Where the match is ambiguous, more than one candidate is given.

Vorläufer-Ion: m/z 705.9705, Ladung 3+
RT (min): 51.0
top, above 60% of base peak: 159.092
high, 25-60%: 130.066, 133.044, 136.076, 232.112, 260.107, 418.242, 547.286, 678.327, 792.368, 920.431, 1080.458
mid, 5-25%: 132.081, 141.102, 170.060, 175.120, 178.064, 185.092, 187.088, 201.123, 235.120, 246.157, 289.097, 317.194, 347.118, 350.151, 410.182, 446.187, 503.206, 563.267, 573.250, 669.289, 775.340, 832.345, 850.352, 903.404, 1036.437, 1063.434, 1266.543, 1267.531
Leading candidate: C[Carbamidomethyl]VWGPSYWC[Carbamidomethyl]QNMETAAR (very high, 99%)
Elemental formula: C91H130N26O27S3 | Theoretical neutral mass: 2114.8761 Da | Error: +6.4 ppm | Bond coverage: 13 of 16 | Protein: Prosaposin (Psap, Q61207) | Position in protein: 528-544 | Residues the ladder does not order: C1-V2, P5-Y7
Marked peaks: 159.092 W immonium, 232.112 a2, 136.076 Y immonium, 547.286 y5, 792.368 y7, 920.431 y8, 418.242 y4, 1080.458 y9, 260.107 b2, 133.044 a1, 678.327 y6, 175.120 y1, 903.404 y8-NH3, 850.352 b7, 832.345 b7-H2O, 503.206 b4, 289.097 internal C[Carbamidomethyl]Q, 446.187 b3, 1266.543 y10, 317.194 y3, 775.340 y7-NH3, 1063.434 y9-NH3, 350.151 internal YW, 347.118 internal WC[Carbamidomethyl], 246.157 y2, 185.092 internal PS, 669.289 b6-H2O, 1036.437 b8

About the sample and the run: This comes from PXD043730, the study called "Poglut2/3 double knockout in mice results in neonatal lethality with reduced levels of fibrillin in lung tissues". This sample is of Mus musculus origin. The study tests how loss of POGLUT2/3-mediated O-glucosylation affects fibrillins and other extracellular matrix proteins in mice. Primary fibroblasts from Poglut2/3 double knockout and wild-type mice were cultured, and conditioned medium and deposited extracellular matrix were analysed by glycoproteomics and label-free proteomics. Proteins were proteolysed with trypsin. Spectra from Q Exactive, fragmentation method HCD.